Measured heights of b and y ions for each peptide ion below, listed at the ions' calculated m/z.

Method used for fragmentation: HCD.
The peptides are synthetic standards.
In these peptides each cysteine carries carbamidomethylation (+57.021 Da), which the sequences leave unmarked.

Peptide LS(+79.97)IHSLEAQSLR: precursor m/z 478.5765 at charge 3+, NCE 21
175.1190 | 120 y1
188.1212 | 30 y3(2+)
252.1505 | 180 y4(2+)
281.0897 | 60 b2
287.6690 | 270 y5(2+)
288.2030 | 110 y2
309.6360 | 70 b5(2+)
366.1780 | 60 b6(2+)
375.2350 | 999 y3
408.7323 | 60 y7(2+)
430.6993 | 569 b7(2+)
466.2179 | 300 b8(2+)
503.2936 | 819 y4
520.7778 | 110 y9(2+)
530.2472 | 200 b9(2+)
531.2327 | 60 b4
574.3307 | 759 y5
577.3198 | 140 y10(2+)
618.2647 | 90 b5
660.8190 | 500 y11(2+)
703.3734 | 559 y6
731.3488 | 70 b6
816.4574 | 40 y7
860.3914 | 240 b7
903.4894 | 70 y8
931.4285 | 130 b8

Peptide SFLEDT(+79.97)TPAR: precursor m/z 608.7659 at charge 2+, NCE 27
175.1190 | 60 y1
235.1077 | 999 b2
246.1561 | 20 y2
343.2088 | 430 y3
348.1918 | 300 b3
435.1737 | 40 y7(2+)
444.2565 | 190 y4
477.2344 | 70 b4
491.7157 | 629 y8(2+)
565.2499 | 70 y9(2+)
592.2613 | 40 b5
625.2705 | 60 y5
740.2975 | 390 y6
869.3400 | 569 y7
982.4241 | 839 y8

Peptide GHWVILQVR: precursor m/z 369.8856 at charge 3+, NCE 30
175.1190 | 320 y1
195.0876 | 559 b2
274.1874 | 270 y2
381.1670 | 999 b3
402.2459 | 809 y3
480.2354 | 639 b4
515.3300 | 729 y4
593.3195 | 180 b5
628.4141 | 50 y5

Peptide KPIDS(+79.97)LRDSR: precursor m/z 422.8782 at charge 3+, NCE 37
175.1190 | 140 y1
226.1550 | 20 b2
262.1510 | 999 y2
267.1432 | 20 y4(2+)
323.6852 | 120 y5(2+)
377.1779 | 80 y3
646.3631 | 10 y5

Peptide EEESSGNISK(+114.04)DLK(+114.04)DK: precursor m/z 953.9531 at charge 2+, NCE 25
147.1128 | 50 y1
259.0925 | 60 b2
262.1397 | 220 y2
388.1351 | 110 b3
504.2776 | 200 y3
617.3617 | 270 y4
673.3571 | 60 y10(2+)
716.8732 | 170 y11(2+)
732.3887 | 320 y5
733.2635 | 100 b7
760.3892 | 400 y12(2+)
824.9105 | 470 y13(2+)
846.3476 | 270 b8
880.9003 | 180 b14(2+)
889.4318 | 120 y14(2+)
974.5266 | 200 y6
1061.5586 | 999 y7
1174.6426 | 220 y8
1288.6855 | 140 y9
1290.5444 | 140 b11
1345.7070 | 300 y10
1403.6285 | 90 b12
1432.7390 | 220 y11
1519.7711 | 110 y12
1645.7664 | 70 b13

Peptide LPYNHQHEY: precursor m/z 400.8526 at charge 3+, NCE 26
182.0812 | 30 y1
311.1237 | 10 y2
357.1537 | 20 y5(2+)
414.1752 | 30 y6(2+)
448.1827 | 30 y3
495.7068 | 130 y7(2+)
544.2332 | 999 y8(2+)
576.2413 | 20 y4
713.3002 | 30 y5
827.3431 | 70 y6
990.4064 | 30 y7

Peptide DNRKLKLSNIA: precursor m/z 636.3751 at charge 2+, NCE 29
203.1390 | 60 y2
317.1819 | 10 y3
378.2298 | 20 b6(2+)
386.1783 | 30 b3
404.2140 | 30 y4
434.7718 | 40 b7(2+)
478.2878 | 60 b8(2+)
514.2732 | 40 b4
517.2980 | 20 y5
535.3093 | 340 b9(2+)
578.8617 | 470 y10(2+)
591.8513 | 999 b10(2+)
627.3573 | 220 b5
645.3930 | 40 y6
755.4523 | 100 b6
868.5363 | 80 b7
886.5720 | 10 y8
955.5684 | 30 b8
1069.6113 | 30 b9

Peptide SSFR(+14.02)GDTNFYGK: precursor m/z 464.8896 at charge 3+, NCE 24
147.1128 | 30 y1
175.0713 | 160 b2
204.1343 | 100 y2
246.6319 | 10 b4(2+)
257.6367 | 30 y4(2+)
314.6581 | 10 y5(2+)
332.6561 | 30 b6(2+)
367.1976 | 170 y3
383.1799 | 20 b7(2+)
440.2014 | 30 b8(2+)
492.2565 | 10 b4
513.7356 | 20 b9(2+)
514.2660 | 220 y4
536.2645 | 50 y9(2+)
609.7988 | 999 y10(2+)
628.3090 | 100 y5
653.3148 | 470 y11(2+)
664.3049 | 80 b6
729.3566 | 50 y6
765.3526 | 60 b7
879.3955 | 70 b8
901.4050 | 20 y8
1026.4640 | 10 b9